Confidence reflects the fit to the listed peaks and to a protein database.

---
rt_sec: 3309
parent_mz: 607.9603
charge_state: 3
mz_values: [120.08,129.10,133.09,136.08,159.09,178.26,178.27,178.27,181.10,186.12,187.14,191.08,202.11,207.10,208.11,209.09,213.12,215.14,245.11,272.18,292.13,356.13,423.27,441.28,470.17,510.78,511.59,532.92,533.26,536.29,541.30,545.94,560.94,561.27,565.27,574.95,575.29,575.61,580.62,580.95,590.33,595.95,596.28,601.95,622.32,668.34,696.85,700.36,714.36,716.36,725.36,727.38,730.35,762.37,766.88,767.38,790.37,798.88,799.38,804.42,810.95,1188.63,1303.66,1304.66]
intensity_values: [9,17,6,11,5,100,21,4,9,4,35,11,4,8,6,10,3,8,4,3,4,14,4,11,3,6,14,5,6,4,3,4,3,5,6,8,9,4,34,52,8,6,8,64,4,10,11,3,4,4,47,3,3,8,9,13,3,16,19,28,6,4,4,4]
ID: QPM[Oxidation]GGWEMIRKIGDTS
Certainty: 0.90
Error: +2.3 ppm
Share of listed intensity explained: 36%
Bonds covered: 8 of 15
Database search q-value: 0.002
Taxon: Homo sapiens
Peak annotations:
159.09,imm W
207.10,y2
208.11,b2-H2O
209.09,b2-NH3
356.13,b3-NH3
470.17,b5-NH3
510.78,y9(2+)
532.92,y14(3+)
533.26,y14(3+) isotope
565.27,y15(3+)
575.29,y10(2+)
601.95,prec-H2O(3+)
668.34,y11(2+)
696.85,y12(2+)
716.36,y13-H2O(2+)
725.36,y13(2+)
766.88,y14-CH4SO(2+)
767.38,y14-CH4SO(2+) isotope
790.37,y14-NH3(2+)
798.88,y14(2+)
799.38,b14-H2O(2+)

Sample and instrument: The sample was taken from Homo sapiens. Sample conditions: material: brain tumor tissue; clinical group: medulloblastoma; extract: HLA class II immunoprecipitation (Tü39 and L243). These are peptides measured without any protease digest. Fragmentation by HCD; spectra measured on Orbitrap Fusion Lumos.